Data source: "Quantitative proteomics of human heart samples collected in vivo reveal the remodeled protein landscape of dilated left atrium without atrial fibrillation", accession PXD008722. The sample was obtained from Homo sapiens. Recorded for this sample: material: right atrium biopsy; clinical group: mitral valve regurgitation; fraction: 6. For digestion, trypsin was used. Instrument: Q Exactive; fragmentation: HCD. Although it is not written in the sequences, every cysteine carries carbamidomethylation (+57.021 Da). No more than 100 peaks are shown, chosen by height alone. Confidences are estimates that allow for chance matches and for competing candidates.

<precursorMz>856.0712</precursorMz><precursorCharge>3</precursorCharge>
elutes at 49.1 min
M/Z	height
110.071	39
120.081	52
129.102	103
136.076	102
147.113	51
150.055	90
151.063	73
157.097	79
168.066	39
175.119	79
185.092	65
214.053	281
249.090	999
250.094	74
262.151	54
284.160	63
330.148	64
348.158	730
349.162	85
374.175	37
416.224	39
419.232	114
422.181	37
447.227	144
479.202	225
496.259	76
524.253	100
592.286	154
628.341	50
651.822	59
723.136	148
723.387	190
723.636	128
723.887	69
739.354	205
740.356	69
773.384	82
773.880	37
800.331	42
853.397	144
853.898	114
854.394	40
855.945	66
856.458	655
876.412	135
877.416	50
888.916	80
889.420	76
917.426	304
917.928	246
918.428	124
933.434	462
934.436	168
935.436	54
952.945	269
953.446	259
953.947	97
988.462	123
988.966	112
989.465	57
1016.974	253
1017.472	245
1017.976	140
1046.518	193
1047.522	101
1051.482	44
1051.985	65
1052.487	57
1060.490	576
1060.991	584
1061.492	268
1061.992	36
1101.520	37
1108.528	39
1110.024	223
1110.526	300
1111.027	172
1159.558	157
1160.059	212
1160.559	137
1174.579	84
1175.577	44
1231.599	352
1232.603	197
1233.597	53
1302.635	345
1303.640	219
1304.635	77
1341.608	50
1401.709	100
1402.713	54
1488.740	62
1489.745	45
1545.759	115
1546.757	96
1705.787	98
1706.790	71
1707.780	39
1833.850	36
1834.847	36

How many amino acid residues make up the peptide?
Number of residues: 26.

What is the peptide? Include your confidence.
- TM(ox)VVSGAAGACGSVAGQIGHFLGCSR [secure, 99%]

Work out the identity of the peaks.
110.071 (Imm-H), 120.081 (Imm-F), 175.119 (y1), 185.092 (b2-CH4SO), 249.090 (b2), 250.094 (b2+i), 262.151 (y2), 284.160 (b3-CH4SO), 330.148 (b3-H2O), 348.158 (b3), 349.162 (b3+i), 419.232 (a4), 422.181 (y3), 447.227 (b4), 479.202 (y4), 592.286 (y5), 651.822 (y12^2), 739.354 (y6), 740.356 (y23^3), 773.384 (y15^2), 773.880 (y15^2+i), 853.397 (y16^2), 853.898 (y16^2+i), 854.394 (y16^2+2i), 876.412 (y7), 877.416 (y7+i), 888.916 (y17^2), 889.420 (y17^2+i), 917.426 (y18^2), 917.928 (y18^2+i), 918.428 (y18^2+2i), 933.434 (y8), 934.436 (y8+i), 935.436 (y8+2i), 952.945 (y19^2), 953.446 (y19^2+i), 953.947 (y19^2+2i), 988.462 (y20^2), 988.966 (y20^2+i), 989.465 (y20^2+2i), 1016.974 (y21^2), 1017.472 (y21^2+i), 1017.976 (y21^2+2i), 1046.518 (y9), 1047.522 (y9+i), 1051.482 (y22-H2O^2), 1051.985 (y22-NH3^2), 1052.487 (y22-NH3^2+i), 1060.490 (y22^2), 1060.991 (y22^2+i), 1061.492 (y22^2+2i), 1061.992 (y22^2+3i), 1101.520 (y23-NH3^2), 1110.024 (y23^2), 1110.526 (y23^2+i), 1111.027 (y23^2+2i), 1159.558 (y24^2), 1160.059 (y24^2+i), 1160.559 (y24^2+2i), 1174.579 (y10), 1175.577 (y10+i), 1231.599 (y11), 1232.603 (y11+i), 1233.597 (y11+2i), 1302.635 (y12), 1303.640 (y12+i), 1304.635 (y12+2i), 1401.709 (y13), 1402.713 (y13+i), 1488.740 (y14), 1489.745 (y14+i), 1545.759 (y15), 1546.757 (y15+i), 1705.787 (y16), 1706.790 (y16+i), 1707.780 (y16+2i), 1833.850 (y18), 1834.847 (y18+i)